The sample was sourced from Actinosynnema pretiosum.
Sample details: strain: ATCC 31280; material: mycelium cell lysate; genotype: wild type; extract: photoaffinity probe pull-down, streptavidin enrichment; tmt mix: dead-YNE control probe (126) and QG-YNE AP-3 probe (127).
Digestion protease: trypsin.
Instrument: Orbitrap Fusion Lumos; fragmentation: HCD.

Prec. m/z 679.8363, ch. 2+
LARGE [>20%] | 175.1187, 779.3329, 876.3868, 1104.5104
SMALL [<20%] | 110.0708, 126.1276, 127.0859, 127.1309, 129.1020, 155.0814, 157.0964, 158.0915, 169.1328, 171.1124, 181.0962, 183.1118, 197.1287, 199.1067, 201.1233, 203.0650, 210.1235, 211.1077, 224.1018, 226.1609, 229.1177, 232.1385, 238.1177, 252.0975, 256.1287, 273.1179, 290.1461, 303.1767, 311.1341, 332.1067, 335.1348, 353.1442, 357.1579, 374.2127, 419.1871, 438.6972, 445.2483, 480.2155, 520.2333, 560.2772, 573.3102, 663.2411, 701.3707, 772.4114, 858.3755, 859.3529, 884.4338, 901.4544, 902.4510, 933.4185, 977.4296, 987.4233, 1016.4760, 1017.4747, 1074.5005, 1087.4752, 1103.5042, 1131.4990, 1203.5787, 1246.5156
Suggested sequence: GVVSDEAQQAAAGR, probability 99%
Modified residues: none
Molecular formula: C54H91N19O22
Calculated monoisotopic mass: 1357.6586 Da
Error: -0.4 ppm
Cleavages seen: 12 of 13
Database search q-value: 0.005
Protein's organism: Actinosynnema pretiosum
Precursor neutral mass: 1357.658 Da
Termini: one end was not made by the enzyme
Marked peaks: 129.1020: a2, 157.0964: b2, 158.0915: y1-NH3, 175.1187: y1, 232.1385: y2, 303.1767: y3, 332.1067: int(SDE), 374.2127: y4, 445.2483: y5, 573.3102: y6, 701.3707: y7, 772.4114: y8, 884.4338: y9-NH3, 901.4544: y9, 1016.4760: y10, 1103.5042: y11